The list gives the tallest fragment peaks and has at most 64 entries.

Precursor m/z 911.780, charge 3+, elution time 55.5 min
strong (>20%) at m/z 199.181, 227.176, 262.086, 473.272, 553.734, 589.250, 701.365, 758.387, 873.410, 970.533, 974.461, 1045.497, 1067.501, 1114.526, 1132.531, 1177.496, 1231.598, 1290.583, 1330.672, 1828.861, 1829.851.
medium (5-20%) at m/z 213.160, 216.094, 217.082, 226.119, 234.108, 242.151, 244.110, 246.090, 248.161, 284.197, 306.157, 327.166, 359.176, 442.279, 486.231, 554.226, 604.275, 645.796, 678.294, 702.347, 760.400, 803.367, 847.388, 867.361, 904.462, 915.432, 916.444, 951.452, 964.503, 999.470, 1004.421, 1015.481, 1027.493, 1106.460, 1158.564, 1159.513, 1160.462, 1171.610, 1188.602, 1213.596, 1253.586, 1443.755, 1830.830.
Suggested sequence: NM[Oxidation]ITGAAQMDGAILVVSATDGPMPQTK 0.95
Elemental formula: C114H193N31O40S3
Theoretical neutral mass: 2732.3183 Da
Matched intensity: 59%
Bond coverage: 16 of 26
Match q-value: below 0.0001
Taxon: Frankia alni
Fragment assignments: 199.181 internal IL-CO, 213.160 internal LV, 217.082 internal TD, 226.119 internal PQ, 227.176 internal IL, 242.151 internal GAI, 248.161 y2, 262.086 b2, 327.166 internal PQT, 473.272 y4, 604.275 b6, 701.365 y6, 758.387 y7, 803.367 b8, 873.410 y8, 974.461 y9, 1027.493 y10-H2O, 1045.497 y10, 1106.460 b11, 1114.526 y11-H2O, 1132.531 y11, 1160.462 b12-NH3, 1177.496 b12, 1213.596 y12-H2O, 1231.598 y12, 1290.583 b13, 1330.672 y13, 1443.755 y14

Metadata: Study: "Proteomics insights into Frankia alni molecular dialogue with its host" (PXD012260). The analysed material came from Frankia alni ACN14a. The proteins were cleaved with trypsin. Which instrument? Q Exactive.